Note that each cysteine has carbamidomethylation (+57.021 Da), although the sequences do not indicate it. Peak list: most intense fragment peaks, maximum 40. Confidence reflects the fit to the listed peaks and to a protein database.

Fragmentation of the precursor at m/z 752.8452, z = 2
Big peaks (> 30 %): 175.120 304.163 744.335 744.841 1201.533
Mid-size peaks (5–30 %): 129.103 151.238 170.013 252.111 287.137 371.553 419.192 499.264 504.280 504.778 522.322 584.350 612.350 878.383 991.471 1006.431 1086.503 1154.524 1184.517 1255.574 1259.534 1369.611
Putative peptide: RVNELMNNDDER, 90%
Monoisotopic mass: 1503.6736 Da
Explained intensity: 66%
Bonds covered: 5 of 11
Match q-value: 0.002
From protein: Kinesin-like protein KIF20B isoform X1 (LOC113499871, A0A7E5W7P1)
Precursor neutral mass: 1503.676 Da
Stretches of unproven order: R1-E4, M6-D9
Explained peaks: 175.120 [y1+] | 287.137 [y2-NH3+] | 304.163 [y2+] | 419.192 [y3+] | 499.264 [b4+] | 612.350 [b5+] | 744.335 [precursor-NH3++] | 744.841 [precursor-NH3++ iso1] | 1006.431 [y8+] | 1086.503 [b9+] | 1184.517 [b10-NH3+] | 1201.533 [b10+]

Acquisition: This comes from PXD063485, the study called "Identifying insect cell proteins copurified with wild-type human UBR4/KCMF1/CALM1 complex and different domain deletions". Origin (species): Trichoplusia ni. Sample conditions: strain: High Five cells; material: purified recombinant human UBR4/KCMF1/CALM1 complex with copurified insect proteins; extract: HisTrap affinity and size-exclusion purification. Proteolysis: trypsin. The spectra come from Orbitrap Exploris 480, and fragmentation was by HCD.